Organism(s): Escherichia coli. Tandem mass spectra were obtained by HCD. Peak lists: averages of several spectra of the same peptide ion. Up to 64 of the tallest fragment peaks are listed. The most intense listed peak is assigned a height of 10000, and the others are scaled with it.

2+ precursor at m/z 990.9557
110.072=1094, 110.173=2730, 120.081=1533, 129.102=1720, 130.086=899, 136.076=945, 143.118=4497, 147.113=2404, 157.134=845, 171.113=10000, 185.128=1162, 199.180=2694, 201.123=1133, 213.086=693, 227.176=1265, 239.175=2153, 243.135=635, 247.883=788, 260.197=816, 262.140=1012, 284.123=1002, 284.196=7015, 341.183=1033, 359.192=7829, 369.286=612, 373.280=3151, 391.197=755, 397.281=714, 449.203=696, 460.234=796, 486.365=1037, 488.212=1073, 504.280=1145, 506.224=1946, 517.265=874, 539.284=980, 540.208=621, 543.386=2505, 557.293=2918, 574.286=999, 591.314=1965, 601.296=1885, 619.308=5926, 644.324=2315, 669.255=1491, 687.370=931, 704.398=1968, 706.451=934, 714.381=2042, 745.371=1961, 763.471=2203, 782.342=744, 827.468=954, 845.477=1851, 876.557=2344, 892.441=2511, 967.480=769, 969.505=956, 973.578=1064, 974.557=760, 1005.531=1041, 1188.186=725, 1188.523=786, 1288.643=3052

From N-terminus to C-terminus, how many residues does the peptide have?
Number of residues: 19.

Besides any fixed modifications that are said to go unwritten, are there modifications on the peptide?
Yes: oxidation on M2 and carbamidomethylation on C7.

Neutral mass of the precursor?
The value is 1979.897 Da, the product of (m/z − 1.00728) and 2.

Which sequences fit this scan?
{"GM[Oxidation]LSGAC[Carbamidomethyl]PGEIFTSPTPDK": "almost certain"}

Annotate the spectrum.
* 120.081 = imm. F
* 129.102 = y1-H2O
* 130.086 = y1-NH3
* 147.113 = y1
* 262.140 = y2
* 284.123 = int PGE
* 341.183 = y3-H2O
* 359.192 = y3
* 539.284 = y5-H2O
* 557.293 = y5
* 644.324 = y6
* 745.371 = y7
* 892.441 = y8
* 1005.531 = y9
* 1288.643 = y12